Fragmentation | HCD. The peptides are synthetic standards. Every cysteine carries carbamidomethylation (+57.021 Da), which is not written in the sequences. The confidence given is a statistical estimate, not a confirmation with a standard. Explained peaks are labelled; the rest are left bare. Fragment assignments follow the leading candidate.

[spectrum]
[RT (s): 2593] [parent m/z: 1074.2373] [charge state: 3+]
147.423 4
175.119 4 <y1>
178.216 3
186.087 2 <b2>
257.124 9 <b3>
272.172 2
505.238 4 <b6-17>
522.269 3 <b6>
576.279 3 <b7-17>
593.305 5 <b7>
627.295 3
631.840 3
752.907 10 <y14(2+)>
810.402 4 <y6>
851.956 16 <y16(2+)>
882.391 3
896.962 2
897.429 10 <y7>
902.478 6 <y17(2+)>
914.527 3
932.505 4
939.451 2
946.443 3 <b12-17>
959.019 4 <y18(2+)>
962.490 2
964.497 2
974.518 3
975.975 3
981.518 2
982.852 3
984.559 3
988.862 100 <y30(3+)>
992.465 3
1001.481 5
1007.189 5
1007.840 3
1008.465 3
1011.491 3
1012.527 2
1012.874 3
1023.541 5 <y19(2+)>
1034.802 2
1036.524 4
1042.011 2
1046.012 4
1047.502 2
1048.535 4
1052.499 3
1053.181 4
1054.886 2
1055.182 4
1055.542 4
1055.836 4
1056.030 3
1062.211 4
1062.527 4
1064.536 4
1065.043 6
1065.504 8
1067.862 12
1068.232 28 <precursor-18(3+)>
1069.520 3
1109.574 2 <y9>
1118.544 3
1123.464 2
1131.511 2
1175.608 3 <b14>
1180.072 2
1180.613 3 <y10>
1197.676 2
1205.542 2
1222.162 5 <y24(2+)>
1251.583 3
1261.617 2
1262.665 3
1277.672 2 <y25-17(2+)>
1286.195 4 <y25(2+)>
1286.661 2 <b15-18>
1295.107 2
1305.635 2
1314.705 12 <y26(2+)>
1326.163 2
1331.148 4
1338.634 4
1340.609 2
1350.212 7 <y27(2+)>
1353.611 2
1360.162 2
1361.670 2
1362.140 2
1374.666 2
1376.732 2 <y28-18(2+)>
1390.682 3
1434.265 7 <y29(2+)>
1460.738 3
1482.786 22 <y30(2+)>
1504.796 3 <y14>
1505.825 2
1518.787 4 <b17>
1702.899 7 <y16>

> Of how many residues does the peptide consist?
Peptide length = 33 residues.

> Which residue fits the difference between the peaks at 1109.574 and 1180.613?
A difference of 71.039 is observed; it matches alanine (A), residue mass 71.037.

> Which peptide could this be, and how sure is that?
QGAPPAAGQGGALVELTPTPGGLALVSPYHTHR (prob. 0.99)